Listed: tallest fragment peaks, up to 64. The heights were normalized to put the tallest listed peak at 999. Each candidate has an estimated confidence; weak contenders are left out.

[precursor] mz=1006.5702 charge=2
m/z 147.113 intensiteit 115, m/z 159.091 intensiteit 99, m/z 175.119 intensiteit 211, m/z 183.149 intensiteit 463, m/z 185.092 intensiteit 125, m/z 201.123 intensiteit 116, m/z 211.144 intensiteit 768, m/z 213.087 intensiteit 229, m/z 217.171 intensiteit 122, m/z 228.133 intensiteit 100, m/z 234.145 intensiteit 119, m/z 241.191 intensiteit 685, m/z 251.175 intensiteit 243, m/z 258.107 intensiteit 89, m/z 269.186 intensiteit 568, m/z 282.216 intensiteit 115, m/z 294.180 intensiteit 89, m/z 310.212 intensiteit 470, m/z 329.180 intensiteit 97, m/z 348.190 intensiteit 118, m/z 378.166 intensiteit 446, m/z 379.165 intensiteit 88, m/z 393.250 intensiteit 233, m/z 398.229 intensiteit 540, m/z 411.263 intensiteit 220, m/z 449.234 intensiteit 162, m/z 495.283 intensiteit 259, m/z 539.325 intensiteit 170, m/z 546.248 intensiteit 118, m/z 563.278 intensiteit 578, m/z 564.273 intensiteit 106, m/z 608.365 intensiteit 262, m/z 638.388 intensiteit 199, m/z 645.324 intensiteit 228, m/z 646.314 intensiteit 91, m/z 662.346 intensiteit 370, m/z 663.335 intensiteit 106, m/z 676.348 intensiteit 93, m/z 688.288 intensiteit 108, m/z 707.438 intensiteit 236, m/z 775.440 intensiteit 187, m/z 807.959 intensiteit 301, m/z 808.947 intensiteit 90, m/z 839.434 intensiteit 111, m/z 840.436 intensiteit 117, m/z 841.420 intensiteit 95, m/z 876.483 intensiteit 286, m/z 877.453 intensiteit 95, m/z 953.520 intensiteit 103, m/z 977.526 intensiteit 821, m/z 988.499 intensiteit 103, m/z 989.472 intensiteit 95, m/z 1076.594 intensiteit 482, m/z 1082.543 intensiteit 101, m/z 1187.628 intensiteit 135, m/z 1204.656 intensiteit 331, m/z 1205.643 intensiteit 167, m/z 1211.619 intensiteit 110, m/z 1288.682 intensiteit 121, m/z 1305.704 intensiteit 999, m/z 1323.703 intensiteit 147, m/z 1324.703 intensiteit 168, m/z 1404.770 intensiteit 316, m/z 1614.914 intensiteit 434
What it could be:
* [Acetyl]-LLEPLVTQVTTLVNTNSK, probability 85%
* other, probability 15%
Molecular formula: C89H154N22O30
Intensity explained: 74%
Cleavages seen: 16 of 17
From protein: Catenin alpha-1 (Ctnna1, P26231)
Residues: 28-45
Species: Mus musculus
Labelled peaks:
m/z 147.113 intensiteit 115 y1, m/z 159.091 intensiteit 99 unknown, m/z 175.119 intensiteit 211 unknown, m/z 183.149 intensiteit 463 int PL-CO, m/z 185.092 intensiteit 125 unknown, m/z 201.123 intensiteit 116 int VT, m/z 211.144 intensiteit 768 int PL, m/z 213.087 intensiteit 229 unknown, m/z 217.171 intensiteit 122 unknown, m/z 228.133 intensiteit 100 int QV, m/z 234.145 intensiteit 119 y2, m/z 241.191 intensiteit 685 a2, m/z 251.175 intensiteit 243 b2-H2O, m/z 258.107 intensiteit 89 unknown, m/z 269.186 intensiteit 568 b2, m/z 282.216 intensiteit 115 unknown, m/z 294.180 intensiteit 89 unknown, m/z 310.212 intensiteit 470 int PLV, m/z 329.180 intensiteit 97 int VTQ, m/z 348.190 intensiteit 118 y3, m/z 378.166 intensiteit 446 unknown, m/z 379.165 intensiteit 88 unknown, m/z 393.250 intensiteit 233 unknown, m/z 398.229 intensiteit 540 b3, m/z 411.263 intensiteit 220 int PLVT, m/z 449.234 intensiteit 162 y4, m/z 495.283 intensiteit 259 b4, m/z 539.325 intensiteit 170 unknown, m/z 546.248 intensiteit 118 y5-NH3, m/z 563.278 intensiteit 578 y5, m/z 564.273 intensiteit 106 unknown, m/z 608.365 intensiteit 262 b5, m/z 638.388 intensiteit 199 int PLVTQV, m/z 645.324 intensiteit 228 y6-NH3, m/z 646.314 intensiteit 91 unknown, m/z 662.346 intensiteit 370 y6, m/z 663.335 intensiteit 106 unknown, m/z 676.348 intensiteit 93 unknown, m/z 688.288 intensiteit 108 unknown, m/z 707.438 intensiteit 236 b6, m/z 775.440 intensiteit 187 y7, m/z 807.959 intensiteit 301 y15++, m/z 808.947 intensiteit 90 unknown, m/z 839.434 intensiteit 111 unknown, m/z 840.436 intensiteit 117 unknown, m/z 841.420 intensiteit 95 unknown, m/z 876.483 intensiteit 286 y8, m/z 877.453 intensiteit 95 unknown, m/z 953.520 intensiteit 103 unknown, m/z 977.526 intensiteit 821 y9, m/z 988.499 intensiteit 103 unknown, m/z 989.472 intensiteit 95 unknown, m/z 1076.594 intensiteit 482 y10, m/z 1082.543 intensiteit 101 unknown, m/z 1187.628 intensiteit 135 y11-NH3, m/z 1204.656 intensiteit 331 y11, m/z 1205.643 intensiteit 167 unknown, m/z 1211.619 intensiteit 110 unknown, m/z 1288.682 intensiteit 121 y12-NH3, m/z 1305.704 intensiteit 999 y12, m/z 1323.703 intensiteit 147 unknown, m/z 1324.703 intensiteit 168 unknown, m/z 1404.770 intensiteit 316 y13, m/z 1614.914 intensiteit 434 y15

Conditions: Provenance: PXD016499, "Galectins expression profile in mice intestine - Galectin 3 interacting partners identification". Origin (species): Mus musculus. Conditions of this sample: strain: C57BL/6; material: jejunum enterocytes. The protease used was trypsin. Method used for fragmentation: HCD.